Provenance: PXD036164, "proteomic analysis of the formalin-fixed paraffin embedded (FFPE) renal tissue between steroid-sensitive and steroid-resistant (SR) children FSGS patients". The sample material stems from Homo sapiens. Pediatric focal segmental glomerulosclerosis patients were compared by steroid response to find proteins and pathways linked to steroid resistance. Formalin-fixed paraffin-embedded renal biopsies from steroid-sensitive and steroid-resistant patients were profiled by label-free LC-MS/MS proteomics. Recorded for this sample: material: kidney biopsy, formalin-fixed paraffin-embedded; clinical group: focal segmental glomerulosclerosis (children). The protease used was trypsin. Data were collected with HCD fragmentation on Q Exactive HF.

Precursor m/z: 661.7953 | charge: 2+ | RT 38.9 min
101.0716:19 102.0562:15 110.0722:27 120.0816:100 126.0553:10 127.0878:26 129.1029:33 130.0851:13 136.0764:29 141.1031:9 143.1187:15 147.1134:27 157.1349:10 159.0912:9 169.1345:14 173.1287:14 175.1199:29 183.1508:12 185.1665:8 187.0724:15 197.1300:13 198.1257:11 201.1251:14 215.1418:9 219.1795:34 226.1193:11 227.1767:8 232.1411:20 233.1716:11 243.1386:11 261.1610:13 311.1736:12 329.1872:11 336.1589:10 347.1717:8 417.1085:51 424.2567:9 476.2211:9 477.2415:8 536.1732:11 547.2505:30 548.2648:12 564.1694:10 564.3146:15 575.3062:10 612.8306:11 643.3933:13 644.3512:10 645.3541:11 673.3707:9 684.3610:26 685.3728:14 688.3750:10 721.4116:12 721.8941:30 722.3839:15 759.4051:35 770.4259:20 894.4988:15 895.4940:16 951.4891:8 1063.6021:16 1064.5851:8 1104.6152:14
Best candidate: C[Pyro-carbamidomethyl]SEGFVLAEDGR
Confidence: 65%
Neutral mass: 1321.576 Da
Annotated peaks:
* 102.0562 = imm(E)
* 120.0816 = imm(F)
* 175.1199 = y1
* 232.1411 = y2
* 347.1717 = y3
* 417.1085 = b4
* 476.2211 = y4
* 547.2505 = y5
* 564.1694 = b5
* 759.4051 = y7